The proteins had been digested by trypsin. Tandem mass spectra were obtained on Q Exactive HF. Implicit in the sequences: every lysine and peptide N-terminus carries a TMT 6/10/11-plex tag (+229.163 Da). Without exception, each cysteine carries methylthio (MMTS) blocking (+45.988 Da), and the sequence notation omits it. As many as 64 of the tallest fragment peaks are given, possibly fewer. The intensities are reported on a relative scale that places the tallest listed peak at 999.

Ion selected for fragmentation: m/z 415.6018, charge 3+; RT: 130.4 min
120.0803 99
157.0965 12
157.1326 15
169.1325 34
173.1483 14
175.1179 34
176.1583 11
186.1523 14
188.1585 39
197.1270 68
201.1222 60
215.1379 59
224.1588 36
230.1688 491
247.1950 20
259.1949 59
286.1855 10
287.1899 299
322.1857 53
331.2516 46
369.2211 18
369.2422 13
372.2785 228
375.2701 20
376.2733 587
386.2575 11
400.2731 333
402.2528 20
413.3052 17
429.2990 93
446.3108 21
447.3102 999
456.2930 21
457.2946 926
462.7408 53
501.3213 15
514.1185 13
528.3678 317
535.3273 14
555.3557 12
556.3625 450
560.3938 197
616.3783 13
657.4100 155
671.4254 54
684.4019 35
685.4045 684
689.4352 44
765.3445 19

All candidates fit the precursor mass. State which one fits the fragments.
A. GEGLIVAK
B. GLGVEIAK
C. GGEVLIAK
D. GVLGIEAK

B, sequence GLGVEIAK.

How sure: confident, 99%
Interpreted peaks:
157.0965  internal GV
224.1588  y2++
230.1688  intact tag
259.1949  a1
287.1899  b1
372.2785  a2
376.2733  y1
400.2731  b2
429.2990  a3
447.3102  y2
457.2946  b3
528.3678  a4
556.3625  b4
560.3938  y3
657.4100  a5
671.4254  y4-H2O
685.4045  b5
689.4352  y4